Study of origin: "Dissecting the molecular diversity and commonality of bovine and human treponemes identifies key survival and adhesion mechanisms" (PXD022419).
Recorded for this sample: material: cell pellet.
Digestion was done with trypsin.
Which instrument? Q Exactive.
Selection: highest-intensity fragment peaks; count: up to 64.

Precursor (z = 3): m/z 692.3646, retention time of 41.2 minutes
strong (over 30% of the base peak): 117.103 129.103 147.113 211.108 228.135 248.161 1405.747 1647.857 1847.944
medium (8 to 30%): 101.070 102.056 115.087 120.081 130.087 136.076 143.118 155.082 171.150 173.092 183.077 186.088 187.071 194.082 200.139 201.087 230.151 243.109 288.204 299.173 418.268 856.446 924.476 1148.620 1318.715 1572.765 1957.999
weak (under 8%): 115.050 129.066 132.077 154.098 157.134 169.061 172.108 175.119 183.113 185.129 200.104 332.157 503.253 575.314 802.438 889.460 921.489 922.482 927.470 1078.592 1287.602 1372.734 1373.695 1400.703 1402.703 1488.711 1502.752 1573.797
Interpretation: VQAEGGQSAVARPMFQGITK
ID confidence: 99%
Modifications: none; Formula: C89H147N27O28S; Monoisotopic mass: 2074.0630 Da; Error: +4.3 ppm; Intensity explained: 71%; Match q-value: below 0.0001; Protein: DNA-directed RNA polymerase subunit beta' (rpoC, A0AAE6M8H3); Residues: 1296-1315
Ions assigned: y(1) = 147.11 | y(2) = 248.16 | y(4) = 418.27 | y(8) = 921.49 | y(10) = 1148.62 | y(12) = 1318.72 | y(13) = 1405.75 | y(16) = 1647.86 | y(18) = 1847.94 | y(18)²⁺ = 924.48 | b(2) = 228.14 | b(3) = 299.17 | b(10) = 927.47 | y(1)-H2O = 129.10 | y(1)-NH3 = 130.09 | y(2)-H2O = 230.15 | y(15)-NH3 = 1573.80 | y(19)-H2O = 1958.00 | b(2)-NH3 = 211.11 | a(2) = 200.14 | int(GG) = 115.05 | int(EG-H2O) = 169.06 | int(QA-CO) = 172.11 | int(AE-CO) = 173.09 | int(AE-H2O) = 183.08 | int(GQ) = 186.09 | int(EG) = 187.07 | int(QA) = 200.10 | int(AE) = 201.09 | int(GGQ) = 243.11 | Imm-Q = 101.07 | Imm-E = 102.06 | Imm-F = 120.08